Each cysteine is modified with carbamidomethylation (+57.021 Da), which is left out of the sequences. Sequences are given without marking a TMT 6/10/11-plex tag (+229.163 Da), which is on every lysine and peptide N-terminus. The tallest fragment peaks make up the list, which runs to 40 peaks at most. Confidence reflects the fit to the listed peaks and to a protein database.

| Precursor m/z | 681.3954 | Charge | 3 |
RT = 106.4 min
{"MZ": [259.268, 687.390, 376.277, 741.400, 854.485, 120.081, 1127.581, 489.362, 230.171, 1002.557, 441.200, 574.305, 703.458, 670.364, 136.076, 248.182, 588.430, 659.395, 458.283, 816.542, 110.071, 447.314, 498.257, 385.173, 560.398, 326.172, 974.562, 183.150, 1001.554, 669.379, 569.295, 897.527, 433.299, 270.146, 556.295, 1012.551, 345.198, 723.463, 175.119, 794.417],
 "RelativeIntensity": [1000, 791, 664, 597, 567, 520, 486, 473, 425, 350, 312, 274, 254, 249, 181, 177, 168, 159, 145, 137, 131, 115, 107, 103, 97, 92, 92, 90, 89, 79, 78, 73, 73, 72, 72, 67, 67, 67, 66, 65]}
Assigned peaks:
376.277: y1
489.362: y2
588.430: y3
703.458: y4
816.542: y5
574.305: b3
687.390: b4
897.527: b6
1012.551: b7
1127.581: b8
556.295: b3-H2O
669.379: b4-H2O
670.364: b4-NH3
659.395: a4
326.172: PLD internal
441.200: PLDD internal
230.171: cleaved tag
Plausible peptides:
1) EQSLPLDDVLDVLK [0.99]
Chemical formula: C86[13C]8H158N18[15N]2O29 | Matched intensity: 50% | Cleavages seen: 10 of 13 | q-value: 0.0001 | Source protein: Histidine biosynthesis bifunctional protein HisIE (hisI, O34912) | Position in protein: 188-201 | Protein's organism: Bacillus subtilis | Measured neutral mass: 2041.164 Da | Residues the ladder does not order: E1-S3, P5-L6

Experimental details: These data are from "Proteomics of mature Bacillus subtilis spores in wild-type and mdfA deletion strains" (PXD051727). The sample comes from Bacillus subtilis PY79. Recorded for this sample: strain: PY79; material: mature spores; extract: high pH reversed-phase peptide fraction; fraction: 4. The enzyme used for digestion was trypsin. The instrument was Orbitrap Fusion.